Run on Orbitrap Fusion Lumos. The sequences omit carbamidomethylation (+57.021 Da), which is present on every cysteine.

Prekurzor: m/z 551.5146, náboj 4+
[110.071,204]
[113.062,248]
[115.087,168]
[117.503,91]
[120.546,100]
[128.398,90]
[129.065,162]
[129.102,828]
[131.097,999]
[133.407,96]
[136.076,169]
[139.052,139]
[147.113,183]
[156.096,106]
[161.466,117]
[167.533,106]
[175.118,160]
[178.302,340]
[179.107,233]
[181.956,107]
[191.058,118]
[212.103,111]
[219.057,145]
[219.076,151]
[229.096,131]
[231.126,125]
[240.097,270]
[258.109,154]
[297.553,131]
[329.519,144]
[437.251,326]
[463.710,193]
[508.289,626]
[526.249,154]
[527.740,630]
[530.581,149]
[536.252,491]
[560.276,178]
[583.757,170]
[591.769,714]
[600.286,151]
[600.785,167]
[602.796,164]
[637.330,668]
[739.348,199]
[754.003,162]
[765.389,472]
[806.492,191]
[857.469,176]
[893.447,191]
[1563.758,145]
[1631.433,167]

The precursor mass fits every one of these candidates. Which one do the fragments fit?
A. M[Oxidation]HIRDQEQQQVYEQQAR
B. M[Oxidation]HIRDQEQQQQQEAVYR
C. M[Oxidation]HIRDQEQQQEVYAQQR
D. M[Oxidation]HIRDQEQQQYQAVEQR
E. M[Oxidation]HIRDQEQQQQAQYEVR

B; M[Oxidation]HIRDQEQQQQQEAVYR. For the b and y ions, the match counts are 5 for A, 9 for B, 5 for C, 5 for D and 6 for E.

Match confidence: confident
Fragment ions:
mz,ion
175.118,y1
437.251,y3
508.289,y4
637.330,y5
765.389,y6
893.447,y7
463.710,b7++
527.740,b8++
591.769,b9++
110.071,immonium H
136.076,immonium Y